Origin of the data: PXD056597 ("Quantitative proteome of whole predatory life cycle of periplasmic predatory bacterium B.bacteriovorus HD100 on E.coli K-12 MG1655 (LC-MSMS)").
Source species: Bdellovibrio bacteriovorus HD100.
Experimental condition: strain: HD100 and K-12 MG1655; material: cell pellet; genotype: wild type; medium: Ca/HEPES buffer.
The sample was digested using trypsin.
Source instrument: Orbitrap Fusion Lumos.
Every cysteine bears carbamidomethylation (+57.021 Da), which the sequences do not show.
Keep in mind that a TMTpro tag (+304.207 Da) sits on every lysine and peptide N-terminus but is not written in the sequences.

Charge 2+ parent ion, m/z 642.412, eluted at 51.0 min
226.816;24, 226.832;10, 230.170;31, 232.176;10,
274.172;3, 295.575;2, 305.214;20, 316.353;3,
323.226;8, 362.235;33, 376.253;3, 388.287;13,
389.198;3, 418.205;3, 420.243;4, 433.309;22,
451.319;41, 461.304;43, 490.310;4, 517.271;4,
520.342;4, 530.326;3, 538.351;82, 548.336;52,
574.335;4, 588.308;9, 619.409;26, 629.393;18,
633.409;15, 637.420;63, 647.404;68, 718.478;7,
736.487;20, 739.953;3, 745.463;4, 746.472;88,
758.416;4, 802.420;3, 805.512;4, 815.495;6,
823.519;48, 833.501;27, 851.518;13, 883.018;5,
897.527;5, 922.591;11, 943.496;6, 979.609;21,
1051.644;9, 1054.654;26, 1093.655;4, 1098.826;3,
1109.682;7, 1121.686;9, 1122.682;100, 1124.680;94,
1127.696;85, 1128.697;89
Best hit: GVSVVSK
Probability: 99%
Mods: only the fixed ones | Calculated mass: 1282.8106 Da | Explained intensity: 53% | Source protein: Type 2 DNA topoisomerase 6 subunit B (top6B, Q6MJB6) | Location: 128-134 | Protein's organism: Bdellovibrio bacteriovorus | Measured neutral mass: 1282.809 Da | Order not fixed by the main ion series: none
Fragment matches: y1 (451.319); y2 (538.351); y3 (637.420); y4 (736.487); y5 (823.519); y6 (922.591); b1 (362.235); b2 (461.304); b3 (548.336); b4 (647.404); b5 (746.472); b6 (833.501); y3-18 (619.409); y4-18 (718.478); y5-18 (805.512); b3-18 (530.326); b4-18 (629.393); b6-18 (815.495); a2 (433.309); a3 (520.342); precursor-18^2 (633.409); tag ion (305.214)